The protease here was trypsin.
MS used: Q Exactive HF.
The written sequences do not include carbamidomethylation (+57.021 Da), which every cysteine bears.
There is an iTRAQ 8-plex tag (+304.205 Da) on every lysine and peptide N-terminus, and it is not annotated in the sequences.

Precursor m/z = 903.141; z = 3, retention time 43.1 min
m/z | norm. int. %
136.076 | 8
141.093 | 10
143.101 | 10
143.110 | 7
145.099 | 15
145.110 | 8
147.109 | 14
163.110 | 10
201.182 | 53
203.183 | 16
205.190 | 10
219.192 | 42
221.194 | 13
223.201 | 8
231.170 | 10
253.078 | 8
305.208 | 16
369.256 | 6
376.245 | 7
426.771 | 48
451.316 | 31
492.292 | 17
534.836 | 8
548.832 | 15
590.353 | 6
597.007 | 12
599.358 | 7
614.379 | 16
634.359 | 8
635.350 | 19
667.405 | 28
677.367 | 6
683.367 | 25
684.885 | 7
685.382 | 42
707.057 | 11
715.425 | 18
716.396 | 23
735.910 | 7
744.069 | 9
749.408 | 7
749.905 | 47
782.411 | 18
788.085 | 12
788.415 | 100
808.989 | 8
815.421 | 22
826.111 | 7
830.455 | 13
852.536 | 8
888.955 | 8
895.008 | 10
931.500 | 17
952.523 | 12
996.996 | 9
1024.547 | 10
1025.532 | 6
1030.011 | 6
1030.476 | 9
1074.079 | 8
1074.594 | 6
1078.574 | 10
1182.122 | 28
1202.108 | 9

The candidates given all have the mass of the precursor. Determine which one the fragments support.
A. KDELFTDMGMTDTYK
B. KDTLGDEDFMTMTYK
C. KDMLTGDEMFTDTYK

Option C, KDMLTGDEMFTDTYK. Matched b and y ions stand at 10 for A, 9 for B and 17 for C.

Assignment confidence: 99%
What each peak is:
- 136.076: immonium Y
- 369.256: b1++
- 426.771: b2++
- 451.316: y1+
- 492.292: b3++
- 548.832: b4++
- 590.353: b5-H2O++
- 599.358: b5++
- 614.379: y2+
- 685.382: b7++
- 715.425: y3+
- 749.905: b8++
- 815.421: b9++
- 830.455: y4+
- 852.536: b2+
- 888.955: b10++
- 931.500: y5+
- 996.996: b12++
- 1078.574: y6+